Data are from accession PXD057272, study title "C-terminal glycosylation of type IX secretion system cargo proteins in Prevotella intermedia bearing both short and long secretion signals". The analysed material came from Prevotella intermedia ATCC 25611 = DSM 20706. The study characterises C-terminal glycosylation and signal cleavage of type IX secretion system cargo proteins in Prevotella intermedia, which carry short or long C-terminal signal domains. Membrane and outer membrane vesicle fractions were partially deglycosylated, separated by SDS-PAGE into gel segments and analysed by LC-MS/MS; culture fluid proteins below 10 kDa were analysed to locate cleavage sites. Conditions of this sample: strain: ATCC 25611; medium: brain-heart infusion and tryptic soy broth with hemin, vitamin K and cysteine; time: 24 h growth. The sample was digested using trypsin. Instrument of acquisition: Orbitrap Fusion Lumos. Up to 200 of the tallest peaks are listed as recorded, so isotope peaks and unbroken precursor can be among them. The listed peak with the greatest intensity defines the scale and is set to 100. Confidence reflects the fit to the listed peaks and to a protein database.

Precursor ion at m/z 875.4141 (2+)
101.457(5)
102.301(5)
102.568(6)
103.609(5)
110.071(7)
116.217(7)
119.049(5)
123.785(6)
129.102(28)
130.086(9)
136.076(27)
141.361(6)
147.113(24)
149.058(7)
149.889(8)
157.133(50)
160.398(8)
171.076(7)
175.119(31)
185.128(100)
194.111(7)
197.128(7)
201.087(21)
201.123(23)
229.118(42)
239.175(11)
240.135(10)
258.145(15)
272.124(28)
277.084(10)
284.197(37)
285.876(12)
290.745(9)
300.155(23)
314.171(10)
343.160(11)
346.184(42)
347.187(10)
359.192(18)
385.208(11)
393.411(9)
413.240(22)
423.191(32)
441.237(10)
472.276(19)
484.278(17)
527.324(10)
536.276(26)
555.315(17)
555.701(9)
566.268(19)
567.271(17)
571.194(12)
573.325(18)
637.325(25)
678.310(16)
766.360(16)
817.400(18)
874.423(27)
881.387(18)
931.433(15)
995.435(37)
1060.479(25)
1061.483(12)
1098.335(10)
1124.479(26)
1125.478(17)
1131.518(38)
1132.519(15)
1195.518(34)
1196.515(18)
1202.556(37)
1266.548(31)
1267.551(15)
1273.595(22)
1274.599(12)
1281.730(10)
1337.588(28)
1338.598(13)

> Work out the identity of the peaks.
m/z 147.113: y1
m/z 423.191: y3
m/z 536.276: y4
m/z 637.325: y5
m/z 766.360: y6
m/z 881.387: y7
m/z 995.435: y8
m/z 1124.479: y9
m/z 1195.518: y10
m/z 1266.548: y11
m/z 1337.588: y12
m/z 185.128: b2
m/z 284.197: b3
m/z 413.240: b4
m/z 484.278: b5
m/z 555.315: b6
m/z 129.102: y1-H2O
m/z 130.086: y1-NH3
m/z 258.145: y2-H2O
m/z 359.192: y3-CH4SO
m/z 472.276: y4-CH4SO
m/z 573.325: y5-CH4SO
m/z 817.400: y7-CH4SO
m/z 931.433: y8-CH4SO
m/z 1060.479: y9-CH4SO
m/z 1131.518: y10-CH4SO
m/z 1202.556: y11-CH4SO
m/z 1273.595: y12-CH4SO
m/z 157.133: a2
m/z 201.087: internal-EA
m/z 201.123: internal-VE-CO
m/z 229.118: internal-VE
m/z 272.124: internal-EAA
m/z 277.084: internal-M[Oxidation]E
m/z 300.155: internal-VEA
m/z 343.160: internal-EAAA
m/z 1061.483: y9-CH4SO M+1
m/z 1125.478: y9 M+1
m/z 1132.519: y10-CH4SO M+1
m/z 1196.515: y10 M+1
m/z 1267.551: y11 M+1
m/z 1274.599: y12-CH4SO M+1
m/z 1338.598: y12 M+1

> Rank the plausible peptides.
ALVEAAAENDETLM[Oxidation]EK
Probability: 99%

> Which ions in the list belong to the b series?
b2, b3, b4, b5 and b6.

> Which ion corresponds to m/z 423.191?
m/z 423.191 = y3; the last 3 residues (MEK), charge 1+.

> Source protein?
Elongation factor G (CTM58_04805, A0A2M8TU58), residues 211 to 226 (other genes whose proteins hold it: 1).

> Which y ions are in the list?
y1, y3, y4, y5, y6, y7, y8, y9, y10, y11 and y12.